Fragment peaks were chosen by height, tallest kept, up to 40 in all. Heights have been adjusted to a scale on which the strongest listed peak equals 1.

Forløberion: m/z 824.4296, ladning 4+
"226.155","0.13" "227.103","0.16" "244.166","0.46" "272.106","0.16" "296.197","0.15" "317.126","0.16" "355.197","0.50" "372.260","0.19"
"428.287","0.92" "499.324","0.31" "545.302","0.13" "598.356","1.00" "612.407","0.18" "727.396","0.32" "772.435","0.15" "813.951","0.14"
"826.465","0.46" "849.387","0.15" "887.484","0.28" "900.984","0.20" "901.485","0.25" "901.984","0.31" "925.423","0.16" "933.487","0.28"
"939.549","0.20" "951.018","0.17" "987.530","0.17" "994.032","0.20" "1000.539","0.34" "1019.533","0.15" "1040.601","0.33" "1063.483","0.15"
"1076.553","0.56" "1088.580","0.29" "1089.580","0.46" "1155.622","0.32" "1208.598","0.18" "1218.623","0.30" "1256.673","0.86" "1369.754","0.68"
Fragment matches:
- 226.16: y2-H2O
- 227.10: internal EP
- 244.17: y2
- 355.20: y6-H2O(2+)
- 372.26: y3
- 598.36: y5
- 727.40: y6
- 813.95: y15(2+)
- 826.47: y7
- 900.98: y17(2+)
- 901.49: y17(2+) isotope
- 901.98: y17(2+) 2nd isotope
- 939.55: y8
- 994.03: y19(2+)
- 1019.53: b11
- 1040.60: y9
- 1076.55: b12
- 1155.62: y10
- 1256.67: y11
- 1369.75: y12
Interpretation: KVPAFGGFGSAGMTSVSSGSIITDTIVEPEKPK
Posterior probability: 90%
Next best: none in contention
Mods: none; Elemental formula: C146H236N36O48S; Theoretical neutral mass: 3293.6853 Da; Precursor mass error: +1.2 ppm; Order not shown by the fragments: K1-A11, M13-T14, S15-V16, G19-I21, P29-E30, P32-K33

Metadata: Material from Dicentrarchus labrax was analysed. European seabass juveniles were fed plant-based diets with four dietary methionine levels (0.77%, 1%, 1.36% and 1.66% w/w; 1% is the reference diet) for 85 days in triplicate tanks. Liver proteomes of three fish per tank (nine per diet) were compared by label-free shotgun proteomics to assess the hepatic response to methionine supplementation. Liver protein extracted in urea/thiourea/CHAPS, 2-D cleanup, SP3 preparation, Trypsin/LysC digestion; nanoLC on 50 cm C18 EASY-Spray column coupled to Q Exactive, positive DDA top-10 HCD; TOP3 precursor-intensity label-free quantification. Sample details: material: liver; time: 85 days of feeding. Protein cleavage by trypsin. Source instrument: Q Exactive.